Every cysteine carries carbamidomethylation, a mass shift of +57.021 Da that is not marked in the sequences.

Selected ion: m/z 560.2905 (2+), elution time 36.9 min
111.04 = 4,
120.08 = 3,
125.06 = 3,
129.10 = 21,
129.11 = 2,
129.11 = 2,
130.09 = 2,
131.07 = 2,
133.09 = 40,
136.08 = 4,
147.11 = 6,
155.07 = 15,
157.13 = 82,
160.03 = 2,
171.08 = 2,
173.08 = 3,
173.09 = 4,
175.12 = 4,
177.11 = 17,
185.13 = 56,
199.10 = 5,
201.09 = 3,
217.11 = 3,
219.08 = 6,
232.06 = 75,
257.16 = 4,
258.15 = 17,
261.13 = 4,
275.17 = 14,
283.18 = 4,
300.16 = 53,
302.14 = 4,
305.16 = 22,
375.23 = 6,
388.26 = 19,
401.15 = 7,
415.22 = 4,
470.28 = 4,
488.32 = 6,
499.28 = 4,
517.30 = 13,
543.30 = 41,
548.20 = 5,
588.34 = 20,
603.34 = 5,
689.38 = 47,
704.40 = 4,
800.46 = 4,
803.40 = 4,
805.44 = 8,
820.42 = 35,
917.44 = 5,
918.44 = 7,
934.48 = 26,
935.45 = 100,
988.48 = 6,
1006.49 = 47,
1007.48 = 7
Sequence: LADMTAELQK (confidence 99%)
Modified residues: none; Elemental formula: C47H82N12O17S; Calculated monoisotopic mass: 1118.5642 Da; Precursor error: +2.0 ppm; Matched intensity: 62%
Ions assigned: 935.45 -> y(8) | 157.13 -> a(2) | 185.13 -> b(2) | 300.16 -> b(3) | 1006.49 -> y(9) | 689.38 -> y(6) | 820.42 -> y(7) | 129.10 -> y(1)-H2O | 588.34 -> y(5) | 388.26 -> y(3) | 258.15 -> y(2)-NH3 | 275.17 -> y(2) | 517.30 -> y(4) | 988.48 -> y(9)-H2O | 147.11 -> y(1) | 917.44 -> y(8)-H2O | 415.22 -> internal-TAEL | 257.16 -> y(2)-H2O | 803.40 -> y(7)-NH3 | 499.28 -> y(4)-H2O | 302.14 -> internal-TAE | 173.09 -> internal-TA | 201.09 -> internal-AE | 130.09 -> y(1)-NH3

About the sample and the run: This one is from Homo sapiens. Peptide fragmentation: HCD.